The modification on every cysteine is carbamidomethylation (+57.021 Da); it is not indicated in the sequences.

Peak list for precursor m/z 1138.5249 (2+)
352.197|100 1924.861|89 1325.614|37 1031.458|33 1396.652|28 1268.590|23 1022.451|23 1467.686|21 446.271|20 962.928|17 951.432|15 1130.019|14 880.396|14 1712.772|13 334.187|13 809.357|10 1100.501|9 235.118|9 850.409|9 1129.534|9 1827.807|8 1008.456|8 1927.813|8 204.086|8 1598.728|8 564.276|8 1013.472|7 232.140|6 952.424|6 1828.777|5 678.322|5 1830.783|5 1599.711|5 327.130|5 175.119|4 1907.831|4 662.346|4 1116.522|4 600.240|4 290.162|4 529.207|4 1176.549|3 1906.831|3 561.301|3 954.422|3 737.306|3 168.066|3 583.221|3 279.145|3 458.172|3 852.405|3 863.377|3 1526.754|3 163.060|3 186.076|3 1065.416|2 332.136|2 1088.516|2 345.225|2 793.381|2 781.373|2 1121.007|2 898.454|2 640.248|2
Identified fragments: 175.119 (y(1)+), 232.140 (y(2)+), 235.118 (internal HP), 327.130 (internal PDN), 334.187 (b(3)-H2O+), 345.225 (y(3)+), 352.197 (b(3)+), 446.271 (y(4)+), 458.172 (internal PDNM), 529.207 (internal PDNMA), 561.301 (y(5)+), 564.276 (b(5)+), 600.240 (internal PDNMAA), 662.346 (y(6)+), 678.322 (b(6)+), 793.381 (y(7)+), 809.357 (b(7)+), 850.409 (y(8)+), 852.405 (a(8)+), 863.377 (b(8)-NH3+), 880.396 (b(8)+), 951.432 (b(9)+), 954.422 (y(19)-NH3++), 962.928 (y(19)++), 1008.456 (b(10)+), 1013.472 (y(9)+), 1022.451 (y(20)-H2O++), 1031.458 (y(20)++), 1100.501 (y(10)+), 1130.019 (precursor-NH3++), 1176.549 (b(12)+), 1268.590 (y(12)+), 1325.614 (y(13)+), 1396.652 (y(14)+), 1467.686 (y(15)+), 1598.728 (y(16)+), 1712.772 (y(17)+), 1827.807 (y(18)+), 1830.783 (b(18)+), 1906.831 (y(19)-H2O+), 1907.831 (y(19)-NH3+), 1924.861 (y(19)+)
Top candidate: TLHPDNMAAGPASYGMTDTLGR
Confidence: 99%
Other candidates: none
PTMs: none
Error: -0.4 ppm
Backbone bonds with an ion: 19 of 21
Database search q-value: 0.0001
Neutral mass: 2275.035 Da

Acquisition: The sample was digested using trypsin.